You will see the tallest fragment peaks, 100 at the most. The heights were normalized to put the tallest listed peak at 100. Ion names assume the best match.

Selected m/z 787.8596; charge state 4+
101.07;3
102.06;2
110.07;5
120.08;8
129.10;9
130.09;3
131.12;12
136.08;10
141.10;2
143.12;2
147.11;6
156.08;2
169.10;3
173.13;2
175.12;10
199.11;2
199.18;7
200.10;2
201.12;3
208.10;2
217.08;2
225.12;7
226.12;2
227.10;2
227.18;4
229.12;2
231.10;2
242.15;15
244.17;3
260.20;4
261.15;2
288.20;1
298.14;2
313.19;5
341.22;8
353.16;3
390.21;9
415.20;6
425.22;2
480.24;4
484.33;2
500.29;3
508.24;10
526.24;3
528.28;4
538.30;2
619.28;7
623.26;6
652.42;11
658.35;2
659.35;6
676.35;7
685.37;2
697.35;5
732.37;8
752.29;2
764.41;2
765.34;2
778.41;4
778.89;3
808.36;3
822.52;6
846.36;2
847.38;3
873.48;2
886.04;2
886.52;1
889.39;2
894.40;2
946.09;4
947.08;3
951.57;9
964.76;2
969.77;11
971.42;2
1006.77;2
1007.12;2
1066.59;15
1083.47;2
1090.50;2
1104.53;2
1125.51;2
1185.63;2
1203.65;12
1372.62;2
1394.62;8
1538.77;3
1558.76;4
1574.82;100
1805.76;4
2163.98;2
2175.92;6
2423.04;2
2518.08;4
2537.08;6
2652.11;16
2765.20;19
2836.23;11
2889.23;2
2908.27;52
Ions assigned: Q immonium = 101.07 | E immonium = 102.06 | y1 = 175.12 | b2-NH3 = 225.12 | b2 = 242.15 | b3 = 313.19 | y4 = 390.21 | y9-H2O²⁺ = 415.20 | y7 = 619.28 | y8 = 732.37 | y26³⁺ = 846.36 | y9 = 847.38 | y29³⁺ = 946.09 | y30³⁺ = 969.77 | y12 = 1104.53 | y15 = 1372.62 | y19-NH3 = 1805.76 | y23 = 2163.98 | y26 = 2537.08 | y27 = 2652.11 | y28 = 2765.20 | y29 = 2836.23 | y30-H2O = 2889.23
Peptide: LQAALDDEEAGGRPAMEPGNGSLDLGGDSAGR with a sodium ion in place of a proton (+21.982 Da); the site is not settled (prob. 40%) or none of these (prob. 60%)
Measured neutral mass: 3147.409 Da

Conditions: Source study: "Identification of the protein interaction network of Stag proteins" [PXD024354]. The sample is from Homo sapiens. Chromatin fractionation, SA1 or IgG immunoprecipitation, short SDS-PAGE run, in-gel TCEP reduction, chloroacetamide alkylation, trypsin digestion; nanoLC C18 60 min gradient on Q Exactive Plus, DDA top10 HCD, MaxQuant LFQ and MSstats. Experimental condition: strain: HCT116 RAD21-mAID-mClover OsTIR1; material: chromatin-bound protein immunoprecipitate. Enzymatic digestion was performed using trypsin. Charge deconvolution was applied to those fragments whose charge was readable.